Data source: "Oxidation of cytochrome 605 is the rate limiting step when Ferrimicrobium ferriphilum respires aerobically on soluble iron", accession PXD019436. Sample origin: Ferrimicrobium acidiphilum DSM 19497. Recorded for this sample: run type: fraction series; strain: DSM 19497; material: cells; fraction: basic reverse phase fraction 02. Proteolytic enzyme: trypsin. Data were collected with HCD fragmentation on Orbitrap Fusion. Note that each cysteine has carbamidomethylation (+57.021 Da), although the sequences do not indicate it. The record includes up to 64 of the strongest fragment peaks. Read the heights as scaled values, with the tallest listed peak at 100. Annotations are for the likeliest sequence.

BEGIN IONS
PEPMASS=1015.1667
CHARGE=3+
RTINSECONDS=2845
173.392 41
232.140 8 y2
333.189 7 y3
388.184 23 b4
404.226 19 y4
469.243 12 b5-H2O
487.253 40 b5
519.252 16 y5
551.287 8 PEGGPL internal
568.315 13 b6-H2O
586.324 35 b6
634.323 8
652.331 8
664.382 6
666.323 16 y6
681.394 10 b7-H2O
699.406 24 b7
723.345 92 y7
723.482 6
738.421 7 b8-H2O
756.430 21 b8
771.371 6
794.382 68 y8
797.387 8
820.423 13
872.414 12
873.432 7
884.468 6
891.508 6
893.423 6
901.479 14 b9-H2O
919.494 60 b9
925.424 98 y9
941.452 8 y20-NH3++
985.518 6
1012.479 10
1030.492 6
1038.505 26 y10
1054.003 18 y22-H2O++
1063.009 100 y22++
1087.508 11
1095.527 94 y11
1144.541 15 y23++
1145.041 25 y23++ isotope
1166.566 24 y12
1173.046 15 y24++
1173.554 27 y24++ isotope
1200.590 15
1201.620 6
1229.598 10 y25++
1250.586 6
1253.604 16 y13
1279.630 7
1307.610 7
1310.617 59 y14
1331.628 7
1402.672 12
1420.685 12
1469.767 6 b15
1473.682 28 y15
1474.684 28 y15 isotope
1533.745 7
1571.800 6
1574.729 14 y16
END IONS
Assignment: STQAVVLGYPEGGPLTYGSAGIMAGFDATGR (very high)
Modifications: none; Elemental formula: C134H207N35O44S; Calculated monoisotopic mass: 3042.4757 Da; Precursor mass error: +0.8 ppm; Intensity explained: 81%; Protein: Serine proteasec (FEAC_10990, A0A0D8FY13); Location: 291-321; Organism: Ferrimicrobium acidiphilum; Residues the ladder does not order: S1-A4, P10-L15, G30-R31